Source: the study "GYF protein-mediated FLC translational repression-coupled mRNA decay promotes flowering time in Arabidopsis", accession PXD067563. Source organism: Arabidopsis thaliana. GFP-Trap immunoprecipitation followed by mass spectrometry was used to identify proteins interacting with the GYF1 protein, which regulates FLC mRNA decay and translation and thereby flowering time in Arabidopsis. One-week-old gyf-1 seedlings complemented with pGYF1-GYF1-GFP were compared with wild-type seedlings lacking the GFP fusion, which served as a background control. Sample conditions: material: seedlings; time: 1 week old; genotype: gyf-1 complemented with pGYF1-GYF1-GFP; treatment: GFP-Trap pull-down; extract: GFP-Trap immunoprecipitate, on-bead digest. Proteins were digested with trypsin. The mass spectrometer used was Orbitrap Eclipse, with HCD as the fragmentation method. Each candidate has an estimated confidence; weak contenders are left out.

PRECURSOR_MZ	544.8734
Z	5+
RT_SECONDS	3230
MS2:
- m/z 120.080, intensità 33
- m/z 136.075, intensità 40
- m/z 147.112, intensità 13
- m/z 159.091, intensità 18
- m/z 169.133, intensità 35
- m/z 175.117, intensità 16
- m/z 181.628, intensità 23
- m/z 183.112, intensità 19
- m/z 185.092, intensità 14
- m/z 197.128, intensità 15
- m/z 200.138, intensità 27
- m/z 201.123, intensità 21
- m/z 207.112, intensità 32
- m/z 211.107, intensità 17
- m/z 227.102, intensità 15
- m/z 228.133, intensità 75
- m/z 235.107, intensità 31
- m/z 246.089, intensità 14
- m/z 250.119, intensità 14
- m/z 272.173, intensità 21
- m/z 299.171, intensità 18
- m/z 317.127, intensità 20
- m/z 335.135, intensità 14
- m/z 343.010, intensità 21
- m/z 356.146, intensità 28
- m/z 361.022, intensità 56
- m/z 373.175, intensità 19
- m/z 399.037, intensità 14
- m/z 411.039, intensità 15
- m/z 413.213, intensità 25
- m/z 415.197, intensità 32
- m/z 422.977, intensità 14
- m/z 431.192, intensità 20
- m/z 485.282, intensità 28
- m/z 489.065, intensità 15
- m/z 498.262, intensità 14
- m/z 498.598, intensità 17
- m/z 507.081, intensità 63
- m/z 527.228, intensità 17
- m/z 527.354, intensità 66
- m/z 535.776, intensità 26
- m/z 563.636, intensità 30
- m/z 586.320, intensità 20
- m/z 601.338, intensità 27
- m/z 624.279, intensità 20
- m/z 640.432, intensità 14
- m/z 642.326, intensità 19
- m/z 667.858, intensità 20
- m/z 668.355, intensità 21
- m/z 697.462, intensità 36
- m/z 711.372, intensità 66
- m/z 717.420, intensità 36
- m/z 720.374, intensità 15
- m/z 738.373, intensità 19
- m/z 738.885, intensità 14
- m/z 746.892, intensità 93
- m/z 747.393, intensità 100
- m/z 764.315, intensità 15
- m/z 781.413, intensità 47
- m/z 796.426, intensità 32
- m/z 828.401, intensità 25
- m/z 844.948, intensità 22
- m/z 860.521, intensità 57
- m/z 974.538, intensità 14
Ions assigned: y1 +R (175.12), y2 +P (272.17), y9^2+ (586.32), y10^2+ +Y (667.86), y11^2+ +S (711.37), y12^2+ +A (746.89), y12^3+ (498.26), y13^2+ +V (796.43), y14^2+ +P (844.95), y14^3+ (563.64), b3 +LWD (415.20), b5 +IN (642.33), y12-NH3^2+ (738.37), immonium Y (136.08), immonium W (159.09), y12^3+ M+1 (498.60), y10^2+ M+1 (668.36), y12^2+ M+1 (747.39)
ID: LWDINMDSGPVASYQVHEHLRPR - high, 90%
Molecular formula: C120H182N36O35S
Monoisotopic mass: 2719.3289 Da
Matched intensity: 33%
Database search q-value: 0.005
Observed mass: 2719.331 Da